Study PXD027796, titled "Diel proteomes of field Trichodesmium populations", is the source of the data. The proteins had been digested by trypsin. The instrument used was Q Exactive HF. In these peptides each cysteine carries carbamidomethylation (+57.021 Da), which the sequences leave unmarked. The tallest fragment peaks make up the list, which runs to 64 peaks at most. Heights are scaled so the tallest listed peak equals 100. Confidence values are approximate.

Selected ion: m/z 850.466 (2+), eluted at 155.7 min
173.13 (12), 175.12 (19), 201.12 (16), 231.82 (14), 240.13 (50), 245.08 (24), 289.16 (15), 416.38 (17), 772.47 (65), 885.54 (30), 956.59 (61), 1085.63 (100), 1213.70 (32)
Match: EDIEKEALATLVVNR
Assignment confidence: 99%
Formula: C73H126N20O26 | Share of listed intensity explained: 69% | Backbone bonds with an ion: 7 of 14 | Neutral mass: 1698.917 Da | Peptide ends: one end was not made by the enzyme
Peaks accounted for: 175.12: y1; 245.08: b2; 289.16: y2; 772.47: y7; 885.54: y8; 956.59: y9; 1085.63: y10